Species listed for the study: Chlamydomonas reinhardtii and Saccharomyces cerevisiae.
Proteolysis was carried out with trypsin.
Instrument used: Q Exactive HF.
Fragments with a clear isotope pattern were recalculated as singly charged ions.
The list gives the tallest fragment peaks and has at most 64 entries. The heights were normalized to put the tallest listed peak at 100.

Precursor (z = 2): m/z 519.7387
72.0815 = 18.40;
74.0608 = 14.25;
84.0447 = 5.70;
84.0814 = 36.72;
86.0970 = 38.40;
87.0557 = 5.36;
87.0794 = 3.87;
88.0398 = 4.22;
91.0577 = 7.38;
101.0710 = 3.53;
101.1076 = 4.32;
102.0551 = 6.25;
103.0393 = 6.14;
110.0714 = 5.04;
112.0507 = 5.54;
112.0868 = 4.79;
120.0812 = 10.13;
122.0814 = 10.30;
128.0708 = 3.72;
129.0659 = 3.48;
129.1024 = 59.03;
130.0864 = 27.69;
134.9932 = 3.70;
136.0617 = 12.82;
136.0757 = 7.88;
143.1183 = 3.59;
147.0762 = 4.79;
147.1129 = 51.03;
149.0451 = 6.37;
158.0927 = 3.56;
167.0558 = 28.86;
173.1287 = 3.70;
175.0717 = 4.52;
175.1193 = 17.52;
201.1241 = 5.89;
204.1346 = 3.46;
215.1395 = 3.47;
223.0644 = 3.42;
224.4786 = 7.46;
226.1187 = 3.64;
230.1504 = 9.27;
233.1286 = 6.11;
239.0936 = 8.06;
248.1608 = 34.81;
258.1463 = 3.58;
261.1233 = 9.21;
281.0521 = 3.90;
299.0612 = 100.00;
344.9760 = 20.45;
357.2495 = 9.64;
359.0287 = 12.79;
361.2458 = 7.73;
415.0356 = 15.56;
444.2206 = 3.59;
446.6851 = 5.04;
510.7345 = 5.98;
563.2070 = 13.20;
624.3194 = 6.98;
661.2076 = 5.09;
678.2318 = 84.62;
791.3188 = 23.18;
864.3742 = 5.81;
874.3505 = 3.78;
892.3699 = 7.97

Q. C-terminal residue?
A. K = lysine.

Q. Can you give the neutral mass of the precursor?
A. From (m/z − 1.00728) × 2 we get 1037.463 Da.

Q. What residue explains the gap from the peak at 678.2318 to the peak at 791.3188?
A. The spacing of 113.0870 matches leucine or isoleucine (L/I), whose residue mass is 113.0841.

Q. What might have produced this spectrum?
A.
1) RMC(cam)DDITK (prob. 0.98)

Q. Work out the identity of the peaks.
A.
| m/z | ion |
|---|---|
| 147.11 | y1 |
| 248.16 | y2 |
| 361.25 | y3 |
| 563.21 | b4 |
| 678.23 | b5 |
| 791.32 | b6 |
| 892.37 | b7 |
| 446.69 | b7²⁺ |
| 129.10 | y1-H2O |
| 130.09 | y1-NH3 |
| 230.15 | y2-H2O |
| 661.21 | b5-NH3 |
| 874.35 | b7-H2O |
| 864.37 | a7 |
| 510.73 | p-H2O²⁺ |
| 74.06 | imm. T |
| 84.08 | imm. K-NH3 |
| 86.10 | imm. L/I |
| 88.04 | imm. D |
| 101.11 | imm. K |
| 112.09 | imm. R-NH3 |

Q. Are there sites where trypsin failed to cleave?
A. The count is 1, after R1.

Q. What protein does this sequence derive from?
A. ATP-dependent RNA helicase DBP2 (DBP2, P24783, Saccharomyces cerevisiae), residues 371 to 378.

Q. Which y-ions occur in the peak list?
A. y1, y2 and y3.